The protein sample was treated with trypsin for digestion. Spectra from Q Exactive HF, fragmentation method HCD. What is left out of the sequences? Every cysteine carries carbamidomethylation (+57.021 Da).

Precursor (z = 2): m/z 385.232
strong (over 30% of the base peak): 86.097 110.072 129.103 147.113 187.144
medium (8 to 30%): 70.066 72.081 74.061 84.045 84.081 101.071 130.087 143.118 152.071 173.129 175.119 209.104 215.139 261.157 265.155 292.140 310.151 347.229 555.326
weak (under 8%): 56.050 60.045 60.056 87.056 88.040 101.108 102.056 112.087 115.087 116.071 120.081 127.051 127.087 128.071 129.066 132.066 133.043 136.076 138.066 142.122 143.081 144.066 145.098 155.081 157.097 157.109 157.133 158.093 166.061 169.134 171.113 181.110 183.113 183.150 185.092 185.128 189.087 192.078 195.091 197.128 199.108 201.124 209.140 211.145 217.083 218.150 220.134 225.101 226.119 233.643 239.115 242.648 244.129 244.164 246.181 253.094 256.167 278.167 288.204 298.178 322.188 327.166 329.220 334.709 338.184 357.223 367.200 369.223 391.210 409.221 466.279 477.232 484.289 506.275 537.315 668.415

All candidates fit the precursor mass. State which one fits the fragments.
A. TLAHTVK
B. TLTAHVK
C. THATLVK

Answer A: TLAHTVK.

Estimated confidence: 99%
Peaks accounted for:
147.113 → y1
246.181 → y2
347.229 → y3
484.289 → y4
242.648 → y4++
555.326 → y5
278.167 → y5++
668.415 → y6
334.709 → y6++
215.139 → b2
129.103 → y1-H2O
130.087 → y1-NH3
329.220 → y3-H2O
466.279 → y4-H2O
233.643 → y4-H2O++
537.315 → y5-H2O
197.128 → b2-H2O
506.275 → b5-H2O
74.061 → a1
187.144 → a2
157.133 → internal LA-CO
173.129 → internal TV-CO
181.110 → internal AH-CO
183.113 → internal TV-H2O
185.128 → internal LA
201.124 → internal TV
209.104 → internal AH
239.115 → internal HT
292.140 → internal AHT-H2O
310.151 → internal AHT
322.188 → internal LAH
338.184 → internal HTV
409.221 → internal AHTV
72.081 → immonium V
84.081 → immonium K-NH3
86.097 → immonium L/I
101.108 → immonium K
110.072 → immonium H